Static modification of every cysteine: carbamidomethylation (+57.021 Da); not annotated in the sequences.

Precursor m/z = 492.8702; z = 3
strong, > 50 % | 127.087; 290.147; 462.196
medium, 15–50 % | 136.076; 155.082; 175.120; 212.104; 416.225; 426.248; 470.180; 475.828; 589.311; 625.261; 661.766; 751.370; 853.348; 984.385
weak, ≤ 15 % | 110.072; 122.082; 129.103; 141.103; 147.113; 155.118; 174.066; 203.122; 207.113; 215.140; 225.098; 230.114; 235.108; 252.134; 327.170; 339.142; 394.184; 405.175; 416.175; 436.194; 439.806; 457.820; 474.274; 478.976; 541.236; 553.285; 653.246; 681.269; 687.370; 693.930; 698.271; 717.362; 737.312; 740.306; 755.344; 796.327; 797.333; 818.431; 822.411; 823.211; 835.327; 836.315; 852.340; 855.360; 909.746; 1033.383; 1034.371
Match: GPGGSHMGGNYGDDR (confidence 99%)
Mods: none
Calculated monoisotopic mass: 1475.5848 Da
Mass error: +2.7 ppm
Protein: RNA-binding protein FUS (FUS, P35637)
Protein positions: 458-472
Taxon: Homo sapiens
Residues whose order the peaks leave open: G1-P2, G4-H6, G9-N10
Peak assignments:
- y2, 290.147
- a2, 127.087
- y4, 462.196
- imm Y, 136.076
- y8, 853.348
- b2, 155.082
- y1, 175.120
- y5, 625.261
- y13^2, 661.766
- b3, 212.104
- y9, 984.385
- b10, 852.340
- b10-NH3, 835.327
- y8-NH3, 836.315
- imm H, 110.072
- y3, 405.175
- internal GGSH, 339.142
- y13-NH3^2, 653.246
- y7, 796.327
- internal PGGSH, 436.194
- internal SH, 225.098

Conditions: The sample material stems from Homo sapiens. Fragmentation method: HCD.